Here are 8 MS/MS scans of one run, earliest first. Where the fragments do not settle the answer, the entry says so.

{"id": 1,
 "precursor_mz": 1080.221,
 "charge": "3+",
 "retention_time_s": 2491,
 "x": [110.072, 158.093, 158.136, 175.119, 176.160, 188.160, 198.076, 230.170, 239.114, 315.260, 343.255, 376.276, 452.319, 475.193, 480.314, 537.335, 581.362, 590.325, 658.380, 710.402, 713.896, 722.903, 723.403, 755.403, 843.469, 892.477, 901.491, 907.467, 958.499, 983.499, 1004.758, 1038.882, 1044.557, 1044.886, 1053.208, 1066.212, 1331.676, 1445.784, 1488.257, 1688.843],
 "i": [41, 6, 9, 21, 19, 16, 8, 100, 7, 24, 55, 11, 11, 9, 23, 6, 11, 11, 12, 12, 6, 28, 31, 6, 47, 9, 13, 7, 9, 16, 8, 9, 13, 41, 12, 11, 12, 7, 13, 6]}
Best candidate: (+229.16)-LHTESGEFSRQ(+0.98)LDEK(+229.16)DAM(+15.99)VSQLSR, favoured; (+229.16)-LHTESGEFSRQLDEK(+229.16)DAM(+15.99)VSQLSR picked at isotope +1, outside chance
From protein: Myosin-4 (Myh4, Q5SX39)
Species: Mus musculus
Assignments for the leading candidate: whole tag 230.170, b1 343.255, y8-CH4SO 843.469, imm(H) 110.072, a1 315.260, b2 480.314, y1 175.119, b7 983.499, b4 710.402, y5 590.325, a2 452.319, b3 581.362, y9-CH4SO 958.499, y8 907.467, y1-NH3 158.093

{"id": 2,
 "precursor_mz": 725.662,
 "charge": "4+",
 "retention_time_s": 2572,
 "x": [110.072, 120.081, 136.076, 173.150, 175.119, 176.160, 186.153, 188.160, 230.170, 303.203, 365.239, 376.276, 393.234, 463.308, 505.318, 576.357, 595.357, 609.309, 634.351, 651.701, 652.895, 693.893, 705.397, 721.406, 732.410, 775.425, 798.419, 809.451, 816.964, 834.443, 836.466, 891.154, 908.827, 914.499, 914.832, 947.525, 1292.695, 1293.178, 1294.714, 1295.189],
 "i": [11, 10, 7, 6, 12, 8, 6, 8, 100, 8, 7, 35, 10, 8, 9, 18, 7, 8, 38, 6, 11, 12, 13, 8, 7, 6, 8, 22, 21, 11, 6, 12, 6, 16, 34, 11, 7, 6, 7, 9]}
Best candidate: (+229.16)-YSESVK(+229.16)DAQEK(+229.16)LEQ(+0.98)AEK(+229.16), secure
Formula: C116[13C]16H215N25[15N]4O42
Share of listed intensity explained: 61%
From protein: Tropomyosin beta chain (Tpm2, P58774)
Species: Mus musculus
Order not fixed by the main ion series: S2-E3, S4-D7, A8-E10
Assignments: whole tag 230.170, b7(2+) 634.351, y1 376.276, y10(2+) 816.964, y3 576.357, y4 705.397, y6 947.525, y7(2+) 652.895, y5 834.443, b1 393.234, y2 505.318, p-NH3(4+) 721.406, b3 609.309, b10(2+) 798.419, b13(3+) 732.410, imm(Y) 136.076, a1 365.239, b11(3+) 651.701, y16(3+) 836.466, b14(3+) 775.425

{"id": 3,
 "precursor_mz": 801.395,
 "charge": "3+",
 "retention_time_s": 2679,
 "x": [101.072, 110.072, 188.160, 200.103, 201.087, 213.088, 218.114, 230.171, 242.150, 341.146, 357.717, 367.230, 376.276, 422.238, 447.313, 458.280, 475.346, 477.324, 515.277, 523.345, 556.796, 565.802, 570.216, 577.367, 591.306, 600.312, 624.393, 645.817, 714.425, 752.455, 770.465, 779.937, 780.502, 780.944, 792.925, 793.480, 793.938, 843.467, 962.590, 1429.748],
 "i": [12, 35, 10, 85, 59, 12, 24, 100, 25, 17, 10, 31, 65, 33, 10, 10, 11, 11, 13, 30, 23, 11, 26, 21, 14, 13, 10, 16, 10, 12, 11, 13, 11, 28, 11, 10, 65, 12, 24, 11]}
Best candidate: (+229.16)-HPLHEWTC(+57.02)LPDQNDVIQA, probable
Formula: C103[13C]4H161N28[15N]O32S
Share of listed intensity explained: 56%
From protein: Nebulin (Neb, A0A571BF58)
Species: Mus musculus
Specificity: one end was not made by the enzyme
Order not fixed by the main ion series: P2-L3, L9-I16, Q17-A18
Assignments: whole tag 230.171, y2-H2O 200.103, y2-NH3 201.087, imm(H) 110.072, b5(2+) 422.238, b1 367.230, int PDQND 570.216, y2 218.114, b7-H2O(2+) 556.796, b3 577.367, int PDQ 341.146, b8(2+) 645.817, b6(2+) 515.277, imm(Q) 101.072, b5 843.467, b7(2+) 565.802, b4(2+) 357.717, b4 714.425

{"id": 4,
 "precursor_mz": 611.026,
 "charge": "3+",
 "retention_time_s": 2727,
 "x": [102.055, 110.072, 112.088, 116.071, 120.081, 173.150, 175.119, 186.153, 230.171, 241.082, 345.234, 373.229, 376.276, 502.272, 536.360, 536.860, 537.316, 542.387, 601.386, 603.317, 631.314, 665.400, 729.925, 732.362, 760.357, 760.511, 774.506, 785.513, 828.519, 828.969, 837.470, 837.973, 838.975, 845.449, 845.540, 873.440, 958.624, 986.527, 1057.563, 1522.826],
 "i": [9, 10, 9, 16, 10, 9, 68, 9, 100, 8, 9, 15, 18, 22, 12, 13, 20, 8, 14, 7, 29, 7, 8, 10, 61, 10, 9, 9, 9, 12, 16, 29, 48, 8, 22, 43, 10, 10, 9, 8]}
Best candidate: unknown

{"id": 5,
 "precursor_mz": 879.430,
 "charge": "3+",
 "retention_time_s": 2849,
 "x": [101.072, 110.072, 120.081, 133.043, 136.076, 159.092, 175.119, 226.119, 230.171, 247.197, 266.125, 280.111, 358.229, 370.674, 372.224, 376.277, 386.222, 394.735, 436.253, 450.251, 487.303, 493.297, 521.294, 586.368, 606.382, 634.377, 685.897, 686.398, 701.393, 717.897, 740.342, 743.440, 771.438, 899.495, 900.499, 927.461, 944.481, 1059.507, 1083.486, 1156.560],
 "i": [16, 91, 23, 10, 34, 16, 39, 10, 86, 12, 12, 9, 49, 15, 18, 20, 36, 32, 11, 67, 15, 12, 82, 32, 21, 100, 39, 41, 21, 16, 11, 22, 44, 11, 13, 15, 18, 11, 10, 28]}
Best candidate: (+229.16)-QYLHQWSC(+57.02)FPDQN(+0.98)DVIQAR picked at isotope +1, probable; (+229.16)-QYLHQWSC(+57.02)FPDQ(+0.98)NDVIQAR picked at isotope +1, outside chance
Formula: C114[13C]4H172N31[15N]O35S
Share of listed intensity explained: 79%
From protein: Nebulin (Neb, A0A571BF58)
Species: Mus musculus
Order not fixed by the main ion series: W6-F9, Q12-N13, I16-A18
Assignments for the leading candidate: b3 634.377, imm(H) 110.072, whole tag 230.171, b2 521.294, b5(2+) 450.251, b1 358.229, b4 771.438, y1 175.119, b4(2+) 386.222, imm(Y) 136.076, y5 586.368, y10 1156.560, imm(F) 120.081, a4 743.440, a3 606.382, y6 701.393, y8 944.481, imm(W) 159.092, imm(Q) 101.072, y8-NH3 927.461, y4 487.303, b5 isotope 900.499, a2 493.297, int HQ 266.125, b5 899.495, y9 1059.507, imm(C(cam)) 133.043

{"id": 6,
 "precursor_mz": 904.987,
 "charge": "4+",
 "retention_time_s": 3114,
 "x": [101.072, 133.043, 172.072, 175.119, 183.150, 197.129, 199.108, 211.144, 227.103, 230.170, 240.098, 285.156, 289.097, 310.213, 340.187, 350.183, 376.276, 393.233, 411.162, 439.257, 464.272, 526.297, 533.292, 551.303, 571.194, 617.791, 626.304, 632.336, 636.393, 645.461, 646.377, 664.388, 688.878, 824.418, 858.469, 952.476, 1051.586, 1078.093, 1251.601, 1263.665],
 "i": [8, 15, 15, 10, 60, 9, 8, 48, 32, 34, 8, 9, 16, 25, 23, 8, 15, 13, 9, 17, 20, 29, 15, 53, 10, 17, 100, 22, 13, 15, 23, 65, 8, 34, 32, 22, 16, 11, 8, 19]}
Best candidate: (+229.16)-YASIC(+57.02)QQNGIVPIVEPEILPDGD(-18.01)HDLK(+229.16)R, outside chance; (+229.16)-YASIC(+57.02)QQNGIVPIVEPEILPDGDHD(-18.01)LK(+229.16)R, outside chance
Assignments for the leading candidate: b4 664.388, int PI-CO 183.150, b3 551.303, int PI 211.144, b5 824.418, whole tag 230.170, int EP 227.103, y13(2+) 858.469, y7(2+) 526.297, int IVP 310.213, b4-H2O 646.377, int PEI 340.187, b6 952.476, y9(2+) 632.336, b2 464.272, y9 1263.665, int PIVE 439.257, int C(+57.02)Q 289.097, y7 1051.586, int NG 172.072, imm(C(cam)) 133.043, y3 645.461, b3-H2O 533.292, a4 636.393, b1 393.233, y1 175.119, int NGI 285.156, int VP 197.129, int EP-CO 199.108, y10(2+) 688.878, b9 1251.601, imm(Q) 101.072

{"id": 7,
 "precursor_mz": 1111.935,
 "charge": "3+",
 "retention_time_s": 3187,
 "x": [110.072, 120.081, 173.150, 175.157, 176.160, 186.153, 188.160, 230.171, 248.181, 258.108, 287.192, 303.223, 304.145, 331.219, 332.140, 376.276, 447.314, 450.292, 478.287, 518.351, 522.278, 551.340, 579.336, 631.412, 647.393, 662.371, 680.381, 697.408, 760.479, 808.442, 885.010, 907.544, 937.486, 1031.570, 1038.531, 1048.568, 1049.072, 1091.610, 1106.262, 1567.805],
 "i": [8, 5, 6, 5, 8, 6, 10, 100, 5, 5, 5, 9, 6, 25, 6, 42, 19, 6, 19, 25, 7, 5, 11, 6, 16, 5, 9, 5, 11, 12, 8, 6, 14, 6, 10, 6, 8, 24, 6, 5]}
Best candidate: (+229.16)-TFTTQETITNAETAK(+229.16)EW(+15.99)FLEAAK(+229.16), favoured
Assignments: whole tag 230.171, y1 376.276, b1 331.219, y3 518.351, y7-H2O 1091.610, b2 478.287, y2 447.314, y4 647.393, b6 937.486, b5 808.442, b3 579.336, y5 760.479, b7 1038.531, b4 680.381, a1 303.223, b15(2+) isotope 1049.072, a2 450.292, y6 907.544, p-NH3(3+) 1106.262, b15(2+) 1048.568, imm(F) 120.081, int QE 258.108, a3 551.340, b4-H2O 662.371

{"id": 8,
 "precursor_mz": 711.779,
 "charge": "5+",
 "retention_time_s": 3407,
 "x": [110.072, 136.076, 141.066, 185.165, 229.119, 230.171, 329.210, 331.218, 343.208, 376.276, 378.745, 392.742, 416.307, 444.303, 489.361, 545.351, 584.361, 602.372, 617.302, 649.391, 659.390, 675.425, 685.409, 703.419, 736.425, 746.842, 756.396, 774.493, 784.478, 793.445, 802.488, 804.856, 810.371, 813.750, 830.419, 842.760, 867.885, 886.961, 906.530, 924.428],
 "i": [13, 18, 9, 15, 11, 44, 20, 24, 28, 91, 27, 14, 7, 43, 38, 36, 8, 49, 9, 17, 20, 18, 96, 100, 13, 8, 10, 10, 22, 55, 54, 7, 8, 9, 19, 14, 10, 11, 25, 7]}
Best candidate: (+229.16)-TLTGTVIDSGDGVTHVIPVAEGYVIGSC(+57.02)IK(+229.16) with a potassium ion in place of a proton (+37.956 Da); the site is not settled, uncertain
Assignments: b5 703.419, b5-H2O 685.409, y1 376.276, y5 793.445, b6 802.488, b4 602.372, whole tag 230.171, b2 444.303, y2 489.361, b3 545.351, y6 906.530, b1 331.218, b6-H2O 784.478, y13(2+) 830.419, imm(Y) 136.076, a5 675.425, y3 649.391, y4 736.425, imm(H) 110.072, y14(2+) 886.961, int ID 229.119, a6 774.493, b4-H2O 584.361, a2 416.307

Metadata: Sample: Mus musculus. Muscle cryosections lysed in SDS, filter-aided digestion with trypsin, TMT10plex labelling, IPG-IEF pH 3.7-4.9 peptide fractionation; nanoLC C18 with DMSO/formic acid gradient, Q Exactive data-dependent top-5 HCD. Experimental condition: strain: C57BL/6 background; material: tibialis anterior muscle; health: mixed: healthy and Duchenne muscular dystrophy models; multiplexed genotypes: wild type, mdx, mdx52 (3 mice each); fraction: IEF fraction 49. The protease here was trypsin. Acquisition details: instrument Q Exactive, fragmentation HCD.